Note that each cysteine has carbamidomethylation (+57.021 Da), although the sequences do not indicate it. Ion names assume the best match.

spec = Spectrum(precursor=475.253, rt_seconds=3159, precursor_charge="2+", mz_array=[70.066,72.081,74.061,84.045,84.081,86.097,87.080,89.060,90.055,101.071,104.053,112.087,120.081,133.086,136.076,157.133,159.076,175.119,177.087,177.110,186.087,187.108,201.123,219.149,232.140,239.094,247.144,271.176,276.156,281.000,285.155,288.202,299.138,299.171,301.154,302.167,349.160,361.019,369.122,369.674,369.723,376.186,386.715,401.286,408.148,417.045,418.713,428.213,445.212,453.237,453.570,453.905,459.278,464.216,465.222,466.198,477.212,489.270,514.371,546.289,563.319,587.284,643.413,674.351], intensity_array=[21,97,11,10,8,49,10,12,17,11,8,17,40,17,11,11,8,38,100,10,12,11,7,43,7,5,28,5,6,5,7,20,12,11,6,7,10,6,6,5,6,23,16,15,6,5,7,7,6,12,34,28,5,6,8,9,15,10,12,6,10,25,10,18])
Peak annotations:
177.087	y2
72.081	immonium V
86.097	immonium L/I
219.149	a2
120.081	immonium F
247.144	b2
376.186	b3
674.351	b6
90.055	y1
186.087	GQ internal
299.171	LGQ internal
187.108	VS internal
101.071	immonium Q
489.270	b4
84.045	immonium E-18
159.076	y2-18
285.155	GQV internal
428.213	ELGQ internal
276.156	y3
546.289	b5
Shortlist:
1) FVELGQVSA	99%
Elemental formula: C43H68N10O14; Calculated monoisotopic mass: 948.4916 Da; Bond coverage: 7 of 8; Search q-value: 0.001; Species: Synechocystis sp.; Observed mass: 948.491 Da; Cleavage: one end was not made by the enzyme

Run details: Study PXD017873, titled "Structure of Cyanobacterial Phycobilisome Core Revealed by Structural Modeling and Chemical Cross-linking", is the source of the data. Organism: Synechocystis sp. PCC 6803 substr. GT-S. Digestion was done with trypsin. Data acquired on Q Exactive HF.